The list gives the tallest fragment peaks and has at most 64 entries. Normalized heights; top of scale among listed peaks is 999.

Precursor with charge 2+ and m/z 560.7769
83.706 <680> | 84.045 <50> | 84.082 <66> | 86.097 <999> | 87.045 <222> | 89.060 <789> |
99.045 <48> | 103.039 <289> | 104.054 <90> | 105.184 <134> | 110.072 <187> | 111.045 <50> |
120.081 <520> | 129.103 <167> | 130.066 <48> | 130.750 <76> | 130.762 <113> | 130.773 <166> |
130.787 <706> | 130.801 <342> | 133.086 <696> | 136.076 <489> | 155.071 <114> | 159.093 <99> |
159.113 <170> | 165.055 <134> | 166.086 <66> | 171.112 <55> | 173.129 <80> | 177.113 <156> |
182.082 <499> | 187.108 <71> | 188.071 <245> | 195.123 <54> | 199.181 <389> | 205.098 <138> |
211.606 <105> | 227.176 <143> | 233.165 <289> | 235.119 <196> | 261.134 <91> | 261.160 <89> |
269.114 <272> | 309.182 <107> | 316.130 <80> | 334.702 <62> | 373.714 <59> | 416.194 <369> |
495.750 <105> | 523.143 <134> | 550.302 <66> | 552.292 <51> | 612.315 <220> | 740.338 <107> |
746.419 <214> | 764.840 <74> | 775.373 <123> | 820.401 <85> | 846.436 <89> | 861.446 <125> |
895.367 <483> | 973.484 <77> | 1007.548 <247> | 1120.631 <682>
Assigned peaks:
182.08: y1 +Y
416.19: y3 +PH
612.32: y5 +PV
775.37: y6 +Y
973.48: y8 +PT
110.07: H immonium
120.08: F immonium
136.08: Y immonium
Candidate peptides:
* FPTYPVPHY, probability 99%
Modified residues: none; Elemental formula: C57H73N11O13; Calculated monoisotopic mass: 1119.5389 Da; Backbone bonds with an ion: 5 of 8; Source protein: Spermatid perinuclear RNA-binding protein (STRBP, Q96SI9); Organism: Homo sapiens; Measured neutral mass: 1119.539 Da

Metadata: Sample species: Homo sapiens. Conditions of this sample: strain: Fibro-iPSC; material: cells; treatment: interferon gamma; dose: 40 ng/mL; time: 72 hours; extract: MHC class I immunoprecipitation (W6/32). The analysis was done without digesting the sample with a protease. These spectra were measured on Q Exactive HF.